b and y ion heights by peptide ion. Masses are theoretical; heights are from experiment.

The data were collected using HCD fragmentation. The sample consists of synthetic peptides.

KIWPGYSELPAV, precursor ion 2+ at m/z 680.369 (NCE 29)
118.086(3.0) = y1
189.123(4.0) = y2
242.186(2.0) = b2
286.176(100.0) = y3
399.260(5.0) = y4
428.266(20.0) = b3
481.243(2.0) = b8++
525.318(2.0) = b4
537.785(5.0) = b9++
586.311(6.0) = b10++
621.830(2.0) = b11++
745.403(6.0) = b6
832.435(2.0) = b7
932.472(11.0) = y9
961.478(16.0) = b8
1074.562(51.0) = b9
1118.552(2.0) = y10
1242.652(3.0) = b11

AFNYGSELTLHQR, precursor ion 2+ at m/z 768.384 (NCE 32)
175.119(8.0) = y1
219.113(28.0) = b2
303.178(16.0) = y2
333.156(32.0) = b3
440.236(26.0) = y3
448.751(2.0) = y7++
492.267(3.0) = y8++
496.219(4.0) = b4
520.778(6.0) = y9++
553.241(1.0) = b5
553.320(16.0) = y4
602.309(12.0) = y10++
654.368(33.0) = y5
659.331(18.0) = y11++
732.865(6.0) = y12++
767.452(27.0) = y6
769.315(1.0) = b7
896.495(23.0) = y7
983.527(29.0) = y8
1040.548(100.0) = y9
1203.612(35.0) = y10
1233.590(1.0) = b11
1317.655(19.0) = y11

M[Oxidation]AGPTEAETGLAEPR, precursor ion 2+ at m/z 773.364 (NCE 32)
175.119(5.0) = y1
219.080(88.0) = b2
272.172(100.0) = y2
276.101(26.0) = b3
373.154(1.0) = b4
401.214(16.0) = y3
472.251(25.0) = y4
474.202(4.0) = b5
585.336(9.0) = y5
603.244(4.0) = b6
635.817(23.0) = y12++
642.357(43.0) = y6
664.328(7.0) = y13++
674.281(3.0) = b7
743.405(64.0) = y7
803.324(2.0) = b8
872.447(65.0) = y8
943.484(100.0) = y9
1072.527(49.0) = y10
1173.575(23.0) = y11
1270.627(61.0) = y12
1327.649(47.0) = y13
1398.686(9.0) = y14

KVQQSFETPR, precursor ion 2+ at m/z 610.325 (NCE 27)
175.119(5.0) = y1
228.171(21.0) = b2
272.172(22.0) = y2
356.229(16.0) = b3
373.219(37.0) = y3
484.288(6.0) = b4
496.743(18.0) = y8++
502.262(17.0) = y4
546.278(8.0) = y9++
571.320(7.0) = b5
649.330(22.0) = y5
718.388(4.0) = b6
736.362(50.0) = y6
847.431(18.0) = b7
864.421(52.0) = y7
948.479(13.0) = b8
992.480(100.0) = y8
1091.548(52.0) = y9

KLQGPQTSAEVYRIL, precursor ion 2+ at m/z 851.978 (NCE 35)
132.102(2.0) = y1
242.186(22.0) = b2
245.186(4.0) = y2
370.245(49.0) = b3
401.287(16.0) = y3
427.266(14.0) = b4
520.772(2.0) = b10++
564.350(35.0) = y4
638.848(16.0) = y11++
652.378(5.0) = b6
663.419(41.0) = y5
729.889(15.0) = b13++
731.388(7.0) = y13++
786.431(6.0) = b14++
792.461(27.0) = y6
863.499(35.0) = y7
911.495(3.0) = b9
950.531(75.0) = y8
1040.537(8.0) = b10
1051.578(64.0) = y9
1139.605(4.0) = b11
1179.637(14.0) = y10
1276.690(60.0) = y11
1302.669(3.0) = b12
1333.711(100.0) = y12
1461.770(17.0) = y13
1574.854(7.0) = y14

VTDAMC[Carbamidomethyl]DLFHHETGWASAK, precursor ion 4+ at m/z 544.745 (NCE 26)
147.113(6.0) = y1
201.123(37.0) = b2
218.150(1.0) = y2
305.182(6.0) = y3
316.150(2.0) = b3
376.219(6.0) = y4
387.187(7.0) = b4
461.898(2.0) = y12+++
493.738(9.0) = y9++
553.584(6.0) = y14+++
562.268(13.0) = y10++
597.264(35.0) = y15+++
619.320(8.0) = y6
620.943(31.0) = y16+++
635.802(20.0) = y11++
653.610(13.0) = b17+++
659.286(99.0) = y17+++
692.344(18.0) = y12++
692.968(91.0) = y18+++
720.367(7.0) = y7
749.857(43.0) = y13++
793.286(4.0) = b7
829.873(100.0) = y14++
849.410(6.0) = y8
895.393(56.0) = y15++
930.911(40.0) = y16++
936.396(4.0) = b16++
986.469(8.0) = y9
988.425(9.0) = y17++

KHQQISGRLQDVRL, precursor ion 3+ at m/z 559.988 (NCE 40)
132.102(4.0) = y1
266.161(10.0) = b2
288.203(3.0) = y2
387.271(100.0) = y3
394.220(1.0) = b3
478.785(2.0) = y8++
502.298(4.0) = y4
522.301(11.0) = y9++
578.844(7.0) = y10++
630.357(6.0) = y5
642.873(18.0) = y11++
646.347(5.0) = b11++
706.902(42.0) = y12++
743.441(5.0) = y6
775.432(12.0) = y13++

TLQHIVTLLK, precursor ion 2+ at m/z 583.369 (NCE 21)
147.113(31.0) = y1
215.139(35.0) = b2
260.197(12.0) = y2
343.198(20.0) = b3
373.281(5.0) = y3
412.274(11.0) = y7++
453.774(6.0) = b8++
474.329(17.0) = y4
476.303(100.0) = y8++
480.257(18.0) = b4
510.316(3.0) = b9++
532.845(12.0) = y9++
573.397(21.0) = y5
593.341(18.0) = b5
686.481(20.0) = y6
692.409(14.0) = b6
793.457(15.0) = b7
823.540(61.0) = y7
906.541(16.0) = b8
951.599(49.0) = y8
1019.625(25.0) = b9